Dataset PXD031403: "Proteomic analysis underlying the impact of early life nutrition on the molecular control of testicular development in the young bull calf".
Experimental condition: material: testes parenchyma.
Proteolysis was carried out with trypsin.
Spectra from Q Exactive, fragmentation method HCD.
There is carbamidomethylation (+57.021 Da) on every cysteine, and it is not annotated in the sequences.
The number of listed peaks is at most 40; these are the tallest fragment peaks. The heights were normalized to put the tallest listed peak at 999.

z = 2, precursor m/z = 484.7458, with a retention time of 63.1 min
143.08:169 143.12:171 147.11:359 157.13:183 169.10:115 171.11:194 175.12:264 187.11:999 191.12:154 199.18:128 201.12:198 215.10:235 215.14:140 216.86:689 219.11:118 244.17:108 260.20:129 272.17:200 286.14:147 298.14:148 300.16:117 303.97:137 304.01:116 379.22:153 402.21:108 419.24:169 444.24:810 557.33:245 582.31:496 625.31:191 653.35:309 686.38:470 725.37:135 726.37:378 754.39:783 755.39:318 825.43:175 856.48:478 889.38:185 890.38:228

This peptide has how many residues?
The peptide has 8 residues.

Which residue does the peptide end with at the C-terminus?
R (arginine).

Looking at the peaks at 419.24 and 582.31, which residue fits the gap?
The spacing comes out at 163.07. That corresponds to tyrosine (Y), residue mass 163.06.

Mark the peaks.
175.12 is y1 +R | 272.17 is y2 +P | 419.24 is y3 +F | 582.31 is y4 +Y | 653.35 is y5 +A | 754.39 is y6 +T | 215.10 is b2 +DV | 402.21 is y3-NH3 | 298.14 is b3-H2O | 187.11 is a2

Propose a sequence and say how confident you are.
DVTAYFPR
Assignment confidence: secure, 99%
Alternative assignments: none close

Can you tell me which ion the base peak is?
You are looking at a2 at m/z 187.11, which corresponds to the first 2 residues (DV), charge 1+, minus CO.

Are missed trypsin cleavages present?
No, none.

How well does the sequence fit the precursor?
Against the calculated m/z of 484.7454, the error is +0.7 ppm.

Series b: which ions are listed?
b2.